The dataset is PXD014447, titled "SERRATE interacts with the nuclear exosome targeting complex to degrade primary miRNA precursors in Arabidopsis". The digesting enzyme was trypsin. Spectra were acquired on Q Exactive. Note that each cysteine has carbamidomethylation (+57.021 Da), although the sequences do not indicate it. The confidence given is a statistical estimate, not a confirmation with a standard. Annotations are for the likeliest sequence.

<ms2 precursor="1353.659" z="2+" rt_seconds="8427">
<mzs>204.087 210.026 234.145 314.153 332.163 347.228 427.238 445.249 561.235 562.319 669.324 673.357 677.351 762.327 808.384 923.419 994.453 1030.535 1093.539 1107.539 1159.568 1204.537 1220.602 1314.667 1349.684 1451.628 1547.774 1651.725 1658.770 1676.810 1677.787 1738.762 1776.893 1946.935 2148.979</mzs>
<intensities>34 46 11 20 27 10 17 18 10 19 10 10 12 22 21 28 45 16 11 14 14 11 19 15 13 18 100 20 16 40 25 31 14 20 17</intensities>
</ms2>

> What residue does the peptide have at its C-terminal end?
Lysine (K).

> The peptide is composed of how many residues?
It has 25 residues.

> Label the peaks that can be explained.
234.145 y2, 347.228 y3, 562.319 y5, 677.351 y6, 808.384 y7, 923.419 y8, 994.453 y9, 1107.539 y10, 1220.602 y11, 1349.684 y12, 1547.774 y14, 1676.810 y15, 1946.935 y18, 2148.979 y20, 332.163 b3, 445.249 b4, 673.357 b6, 1030.535 b10, 1159.568 b11, 1658.770 y15-18, 314.153 b3-18, 427.238 b4-18

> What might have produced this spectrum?
IMSLIDSGNVEPTELLADMDSQISK - 99%